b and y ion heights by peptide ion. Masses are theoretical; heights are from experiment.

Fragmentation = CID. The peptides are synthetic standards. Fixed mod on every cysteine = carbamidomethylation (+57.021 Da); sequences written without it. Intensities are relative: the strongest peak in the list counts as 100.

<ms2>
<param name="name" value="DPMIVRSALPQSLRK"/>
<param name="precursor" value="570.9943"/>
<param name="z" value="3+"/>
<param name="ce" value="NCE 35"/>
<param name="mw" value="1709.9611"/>
<mz>1367.85 1208.65 1080.59 999.59 983.53 912.56 870.45 841.53 799.41 798.47 782.94 749.95 728.44 712.38 684.43 648.34 631.39 627.89 578.35 556.28 540.80 503.33 500.30 492.27 457.21 435.73 421.27 416.30 400.21 364.72 356.69 344.13 316.20 303.21 252.17 213.09</mz>
<height>0.16 0.12 0.25 1.36 29.10 3.14 20.12 7.26 7.75 7.04 21.08 44.89 76.96 10.54 64.28 12.71 14.68 72.48 8.18 100.00 22.86 23.62 29.22 17.83 12.96 23.54 16.53 5.87 4.35 60.79 4.84 10.89 3.17 1.51 1.07 3.43</height>
<annotation>"y(12)" "b(11)" "b(10)" "y(9)" "b(9)" "y(8)" "b(8)" "y(7)" "b(7)" "y(14)(2+)" "b(14)(2+)" "y(13)(2+)" "y(6)" "b(6)" "y(12)(2+)" "b(12)(2+)" "y(5)" "y(11)(2+)" "y(10)(2+)" "b(5)" "b(10)(2+)" "y(4)" "y(9)(2+)" "b(9)(2+)" "b(4)" "b(8)(2+)" "y(7)(2+)" "y(3)" "b(7)(2+)" "y(6)(2+)" "b(6)(2+)" "b(3)" "y(5)(2+)" "y(2)" "y(4)(2+)" "b(2)"</annotation>
</ms2>

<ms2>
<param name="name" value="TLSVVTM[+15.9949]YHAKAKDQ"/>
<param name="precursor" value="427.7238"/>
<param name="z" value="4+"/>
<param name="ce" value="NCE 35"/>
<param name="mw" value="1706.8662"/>
<mz>1048.51 960.49 803.92 797.43 748.39 703.86 660.37 659.84 654.32 624.33 604.79 601.36 589.33 560.28 554.27 536.28 524.76 521.27 500.31 498.59 482.93 480.75 469.57 461.24 440.23 436.55 416.55 403.53 401.24 399.22 390.20 369.85 330.69 320.83 302.17 295.17 266.48 262.10 231.12 215.14 197.11 147.08</mz>
<height>0.01 0.06 0.01 0.01 0.06 0.47 0.13 0.13 16.39 0.15 14.98 0.13 0.15 0.17 10.02 4.41 0.66 2.50 1.98 100.00 1.43 4.01 2.78 0.41 0.09 8.83 1.09 10.55 2.25 0.90 0.48 1.84 0.44 0.29 0.61 0.26 0.13 0.14 0.26 8.48 0.18 0.48</height>
<annotation>"b(9)" "y(8)" "y(14)(2+)" "y(7)" "b(7)" "y(12)(2+)" "y(6)" "b(12)(2+)" "y(11)(2+)" "b(11)(2+)" "y(10)(2+)" "b(6)" "y(5)" "b(10)(2+)" "y(9)(2+)" "y(14)(3+)" "b(9)(2+)" "b(14)(3+)" "b(5)" "y(13)(3+)" "b(13)(3+)" "y(8)(2+)" "y(12)(3+)" "y(4)" "b(12)(3+)" "y(11)(3+)" "b(11)(3+)" "y(10)(3+)" "b(4)" "y(7)(2+)" "y(3)" "y(9)(3+)" "y(6)(2+)" "y(8)(3+)" "b(3)" "y(5)(2+)" "y(7)(3+)" "y(2)" "y(4)(2+)" "b(2)" "y(5)(3+)" "y(1)"</annotation>
</ms2>

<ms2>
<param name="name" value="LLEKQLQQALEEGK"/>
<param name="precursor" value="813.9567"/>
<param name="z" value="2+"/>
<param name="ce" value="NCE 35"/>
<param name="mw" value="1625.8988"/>
<mz>1513.82 1480.80 1423.78 1400.74 1294.74 1271.70 1165.69 1143.60 1052.61 1015.54 981.57 902.46 853.51 774.40 757.41 740.90 725.46 712.39 700.87 646.34 636.35 612.37 583.35 575.30 572.30 526.81 508.27 491.29 484.31 462.22 451.73 427.26 356.22 333.18 227.18</mz>
<height>0.18 7.27 33.23 13.11 31.64 20.25 37.89 93.80 20.79 100.00 19.25 49.22 21.17 35.47 50.73 4.06 31.69 1.03 64.94 42.63 68.55 36.28 2.01 29.08 1.77 3.71 0.43 1.31 7.03 30.13 0.65 1.41 9.05 19.12 0.17</height>
<annotation>"y(13)" "b(13)" "b(12)" "y(12)" "b(11)" "y(11)" "b(10)" "y(10)" "b(9)" "y(9)" "b(8)" "y(8)" "b(7)" "y(7)" "y(13)(2+)" "b(13)(2+)" "b(6)" "b(12)(2+)" "y(12)(2+)" "y(6)" "y(11)(2+)" "b(5)" "b(10)(2+)" "y(5)" "y(10)(2+)" "b(9)(2+)" "y(9)(2+)" "b(8)(2+)" "b(4)" "y(4)" "y(8)(2+)" "b(7)(2+)" "b(3)" "y(3)" "b(2)"</annotation>
</ms2>

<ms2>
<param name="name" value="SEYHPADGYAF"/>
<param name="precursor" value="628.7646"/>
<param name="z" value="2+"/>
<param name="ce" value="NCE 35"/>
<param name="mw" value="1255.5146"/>
<mz>1091.44 1040.45 1020.41 877.38 857.34 800.32 740.33 685.29 643.27 614.26 585.25 572.24 546.23 520.73 517.20 510.71 457.21 439.20 429.17 400.19 380.15 343.15 307.63 237.12 217.08</mz>
<height>72.27 7.78 54.00 4.06 4.62 10.68 11.85 6.44 0.23 1.77 1.48 3.44 100.00 3.56 10.64 12.10 4.22 1.07 0.71 1.96 1.14 0.17 0.10 19.73 2.83</height>
<annotation>"b(10)" "y(9)" "b(9)" "y(8)" "b(8)" "b(7)" "y(7)" "b(6)" "y(6)" "b(5)" "y(10)(2+)" "y(5)" "b(10)(2+)" "y(9)(2+)" "b(4)" "b(9)(2+)" "y(4)" "y(8)(2+)" "b(8)(2+)" "y(3)" "b(3)" "b(6)(2+)" "b(5)(2+)" "y(2)" "b(2)"</annotation>
</ms2>

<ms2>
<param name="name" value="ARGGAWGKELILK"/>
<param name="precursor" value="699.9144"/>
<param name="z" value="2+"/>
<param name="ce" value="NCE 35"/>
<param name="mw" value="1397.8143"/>
<mz>1252.72 1171.68 1139.63 1114.66 1057.64 1026.55 986.60 913.46 800.52 784.42 743.50 664.40 656.33 626.86 599.30 586.35 570.32 529.32 513.78 486.36 457.24 413.23 392.71 373.28 372.25 342.19 300.16 285.17 260.20 228.15</mz>
<height>41.72 21.47 100.00 5.23 2.41 65.43 6.31 60.55 10.07 53.52 9.36 36.18 53.03 62.94 97.56 23.78 83.74 16.65 57.08 46.48 27.93 42.55 5.00 17.35 6.57 9.29 7.45 7.51 27.08 21.39</height>
<annotation>"b(12)" "y(11)" "b(11)" "y(10)" "y(9)" "b(10)" "y(8)" "b(9)" "y(7)" "b(8)" "y(6)" "y(12)(2+)" "b(7)" "b(12)(2+)" "b(6)" "y(11)(2+)" "b(11)(2+)" "y(9)(2+)" "b(10)(2+)" "y(4)" "b(9)(2+)" "b(5)" "b(8)(2+)" "y(3)" "y(6)(2+)" "b(4)" "b(6)(2+)" "b(3)" "y(2)" "b(2)"</annotation>
</ms2>

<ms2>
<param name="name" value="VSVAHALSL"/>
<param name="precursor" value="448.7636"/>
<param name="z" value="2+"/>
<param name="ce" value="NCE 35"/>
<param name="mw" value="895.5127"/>
<mz>797.45 765.43 710.42 678.39 611.35 565.31 540.31 494.27 403.26 399.23 383.22 357.21 355.71 339.70 332.22 306.18 286.18 283.16 247.64 219.13 187.11 132.10</mz>
<height>18.75 42.02 46.63 100.00 18.21 6.12 5.19 6.20 2.43 2.30 13.17 1.48 9.34 2.22 2.43 0.03 1.34 0.23 0.10 59.08 15.97 6.74</height>
<annotation>"y(8)" "b(8)" "y(7)" "b(7)" "y(6)" "b(6)" "y(5)" "b(5)" "y(4)" "y(8)(2+)" "b(8)(2+)" "b(4)" "y(7)(2+)" "b(7)(2+)" "y(3)" "y(6)(2+)" "b(3)" "b(6)(2+)" "b(5)(2+)" "y(2)" "b(2)" "y(1)"</annotation>
</ms2>

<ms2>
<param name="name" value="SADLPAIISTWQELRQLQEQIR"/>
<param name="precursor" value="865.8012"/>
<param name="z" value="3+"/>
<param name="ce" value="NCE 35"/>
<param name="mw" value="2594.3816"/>
<mz>1923.03 1727.92 1681.89 1525.79 1412.71 1312.73 1283.66 1219.16 1211.14 1183.69 1161.65 1155.60 1154.60 1105.11 1090.57 1070.61 1056.58 1026.05 1021.06 969.53 964.52 962.02 914.51 907.98 905.48 841.45 813.94 786.45 781.45 720.90 673.36 668.36 656.87 592.35 555.28 545.30 535.81 484.24 416.26 387.19 337.19 288.20 274.10 273.16</mz>
<height>0.01 0.01 0.03 0.12 0.02 0.11 0.23 13.79 0.55 0.27 1.57 0.26 0.55 100.00 0.18 0.11 3.64 0.36 3.94 0.20 12.38 0.44 0.44 8.84 0.55 0.83 0.79 0.25 1.45 1.17 0.82 1.40 0.44 0.48 0.59 0.38 0.73 0.33 0.29 3.04 0.05 0.11 3.34 0.01</height>
<annotation>"b(17)" "y(13)" "b(15)" "b(14)" "b(13)" "y(10)" "b(12)" "y(20)(2+)" "b(21)(2+)" "y(9)" "y(19)(2+)" "b(11)" "b(20)(2+)" "y(18)(2+)" "b(19)(2+)" "y(8)" "y(17)(2+)" "b(18)(2+)" "y(16)(2+)" "b(10)" "y(15)(2+)" "b(17)(2+)" "y(7)" "y(14)(2+)" "b(16)(2+)" "b(15)(2+)" "y(12)(2+)" "y(6)" "b(8)" "y(11)(2+)" "y(5)" "b(7)" "y(10)(2+)" "y(9)(2+)" "b(6)" "y(4)" "y(8)(2+)" "b(5)" "y(3)" "b(4)" "y(5)(2+)" "y(2)" "b(3)" "y(4)(2+)"</annotation>
</ms2>

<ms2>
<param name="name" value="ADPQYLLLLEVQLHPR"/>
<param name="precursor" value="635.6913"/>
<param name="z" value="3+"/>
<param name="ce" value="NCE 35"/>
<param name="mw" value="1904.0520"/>
<mz>1383.75 1104.65 1027.58 917.51 865.98 860.00 817.45 811.47 801.41 749.44 747.45 688.33 665.91 650.37 609.37 575.25 552.83 522.31 496.29 439.75 412.18 409.23 375.22 325.69 284.12 272.17 187.07</mz>
<height>0.05 0.12 0.17 1.13 0.11 100.00 0.47 2.74 0.42 0.95 4.39 0.72 3.85 0.18 2.76 4.76 0.60 0.88 0.37 0.43 0.47 0.84 0.33 0.23 0.06 0.66 1.56</height>
<annotation>"b(12)" "y(9)" "b(9)" "y(15)(2+)" "b(15)(2+)" "y(14)(2+)" "b(14)(2+)" "y(13)(2+)" "b(7)" "y(6)" "y(12)(2+)" "b(6)" "y(11)(2+)" "y(5)" "y(10)(2+)" "b(5)" "y(9)(2+)" "y(4)" "y(8)(2+)" "y(7)(2+)" "b(4)" "y(3)" "y(6)(2+)" "y(5)(2+)" "b(3)" "y(2)" "b(2)"</annotation>
</ms2>

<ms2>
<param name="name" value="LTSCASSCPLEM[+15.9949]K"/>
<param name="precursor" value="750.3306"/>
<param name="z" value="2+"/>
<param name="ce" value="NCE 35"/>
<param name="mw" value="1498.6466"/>
<mz>1353.55 1285.52 1206.51 1198.49 1077.47 1038.46 967.42 964.39 880.39 867.33 793.36 707.30 693.79 643.26 633.33 620.27 599.75 536.27 533.24 519.73 484.21 462.20 440.70 423.19 397.18 302.17 294.15 215.14</mz>
<height>10.94 16.11 20.46 17.26 14.03 39.21 91.26 2.16 55.76 23.11 44.19 12.43 17.75 76.12 100.00 10.39 15.41 3.16 10.03 1.74 1.47 4.93 2.86 18.51 3.43 1.58 20.12 0.90</height>
<annotation>"b(12)" "y(11)" "b(11)" "y(10)" "b(10)" "y(9)" "y(8)" "b(9)" "y(7)" "b(8)" "y(6)" "b(7)" "y(12)(2+)" "y(11)(2+)" "y(5)" "b(6)" "y(10)(2+)" "y(4)" "b(5)" "y(9)(2+)" "y(8)(2+)" "b(4)" "y(7)(2+)" "y(3)" "y(6)(2+)" "b(3)" "y(2)" "b(2)"</annotation>
</ms2>

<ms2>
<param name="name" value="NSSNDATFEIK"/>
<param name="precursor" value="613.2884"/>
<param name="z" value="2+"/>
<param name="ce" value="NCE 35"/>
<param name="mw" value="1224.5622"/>
<mz>1111.53 1079.46 1024.49 966.38 937.46 837.34 823.42 708.39 690.27 637.36 589.22 556.27 536.31 518.18 512.75 469.23 412.21 403.16 389.24 354.70 319.18 289.11 260.20 202.08</mz>
<height>3.41 15.55 100.00 10.99 67.72 4.80 34.84 42.58 6.93 43.80 5.65 29.98 30.91 16.54 10.01 2.73 0.37 3.49 15.47 0.17 0.10 2.98 16.92 21.51</height>
<annotation>"y(10)" "b(10)" "y(9)" "b(9)" "y(8)" "b(8)" "y(7)" "y(6)" "b(7)" "y(5)" "b(6)" "y(10)(2+)" "y(4)" "b(5)" "y(9)(2+)" "y(8)(2+)" "y(7)(2+)" "b(4)" "y(3)" "y(6)(2+)" "y(5)(2+)" "b(3)" "y(2)" "b(2)"</annotation>
</ms2>

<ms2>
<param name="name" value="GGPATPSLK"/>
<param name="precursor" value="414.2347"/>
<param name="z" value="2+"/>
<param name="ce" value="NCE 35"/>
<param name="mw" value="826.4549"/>
<mz>713.42 681.36 616.37 568.27 545.33 481.24 444.28 385.72 384.19 357.21 347.23 283.14 260.20 222.64 212.10 147.11</mz>
<height>1.26 1.00 3.90 0.13 13.78 0.13 12.50 1.04 7.41 100.00 0.20 6.37 0.11 0.01 2.29 0.47</height>
<annotation>"y(7)" "b(8)" "y(6)" "b(7)" "y(5)" "b(6)" "y(4)" "y(8)(2+)" "b(5)" "y(7)(2+)" "y(3)" "b(4)" "y(2)" "y(4)(2+)" "b(3)" "y(1)"</annotation>
</ms2>

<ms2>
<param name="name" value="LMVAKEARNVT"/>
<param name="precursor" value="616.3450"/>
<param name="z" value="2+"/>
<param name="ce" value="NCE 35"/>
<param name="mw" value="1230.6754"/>
<mz>1112.62 1013.56 987.56 899.51 888.49 817.45 743.41 689.36 672.37 560.32 556.82 507.28 494.28 489.28 450.26 444.75 415.24 409.23 372.21 345.18 344.20 333.18 272.17 245.13 219.13</mz>
<height>1.26 0.88 14.71 3.27 14.79 14.39 6.65 24.99 8.08 27.59 100.00 9.09 21.23 7.60 1.09 5.87 6.79 3.93 5.26 2.17 9.45 0.21 0.53 18.97 0.63</height>
<annotation>"b(10)" "b(9)" "y(9)" "b(8)" "y(8)" "y(7)" "b(7)" "y(6)" "b(6)" "y(5)" "b(10)(2+)" "b(9)(2+)" "y(9)(2+)" "y(4)" "b(8)(2+)" "y(8)(2+)" "b(4)" "y(7)(2+)" "b(7)(2+)" "y(6)(2+)" "b(3)" "y(3)" "b(5)(2+)" "b(2)" "y(2)"</annotation>
</ms2>

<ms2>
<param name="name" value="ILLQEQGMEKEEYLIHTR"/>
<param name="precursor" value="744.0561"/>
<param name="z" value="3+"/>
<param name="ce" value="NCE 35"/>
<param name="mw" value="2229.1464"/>
<mz>1591.77 1428.70 1317.68 1188.64 1170.62 1060.54 1042.52 1028.52 1002.50 978.00 945.95 931.50 913.48 881.93 852.93 817.40 802.46 796.39 782.44 753.37 725.42 724.86 714.86 659.34 650.33 639.39 597.36 594.82 585.81 530.77 526.31 468.32 466.25 413.23 340.26 320.20 276.17 227.18</mz>
<height>0.93 0.61 0.55 0.86 2.68 1.21 12.18 6.29 96.78 5.65 34.08 9.49 4.74 34.74 10.83 15.64 12.36 17.69 3.44 6.01 100.00 6.93 23.06 8.92 14.26 15.78 38.60 5.77 10.81 6.22 18.33 7.32 83.54 14.60 4.65 2.35 2.84 4.38</height>
<annotation>"b(13)" "b(12)" "y(10)" "y(9)" "b(10)" "y(8)" "b(9)" "b(17)(2+)" "y(16)(2+)" "b(16)(2+)" "y(15)(2+)" "y(7)" "b(8)" "y(14)(2+)" "b(14)(2+)" "y(13)(2+)" "y(6)" "b(13)(2+)" "b(7)" "y(12)(2+)" "b(6)" "y(11)(2+)" "b(12)(2+)" "y(10)(2+)" "b(11)(2+)" "y(5)" "b(5)" "y(9)(2+)" "b(10)(2+)" "y(8)(2+)" "y(4)" "b(4)" "y(7)(2+)" "y(3)" "b(3)" "y(5)(2+)" "y(2)" "b(2)"</annotation>
</ms2>

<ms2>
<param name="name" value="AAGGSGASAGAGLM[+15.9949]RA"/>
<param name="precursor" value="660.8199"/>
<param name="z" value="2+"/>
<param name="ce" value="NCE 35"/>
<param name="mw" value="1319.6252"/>
<mz>1249.60 1231.58 1178.56 1121.54 1075.48 1064.52 977.48 928.45 920.46 849.42 815.36 762.39 758.34 691.36 687.31 634.33 630.28 625.30 616.30 589.78 563.30 561.27 559.25 532.76 506.28 489.25 472.22 425.22 401.18 393.19 344.16 257.12 246.16 200.10</mz>
<height>0.06 0.11 3.32 1.13 0.34 7.84 28.05 0.55 13.42 73.05 0.77 40.43 0.86 78.86 4.58 24.73 26.51 10.91 100.00 45.73 4.68 9.42 9.31 4.83 1.42 1.78 8.45 0.89 3.23 0.62 3.42 1.34 0.79 0.77</height>
<annotation>"y(15)" "b(15)" "y(14)" "y(13)" "b(14)" "y(12)" "y(11)" "b(13)" "y(10)" "y(9)" "b(12)" "y(8)" "b(11)" "y(7)" "b(10)" "y(6)" "b(9)" "y(15)(2+)" "b(15)(2+)" "y(14)(2+)" "y(5)" "y(13)(2+)" "b(8)" "y(12)(2+)" "y(4)" "y(11)(2+)" "b(7)" "y(9)(2+)" "b(6)" "y(3)" "b(5)" "b(4)" "y(2)" "b(3)"</annotation>
</ms2>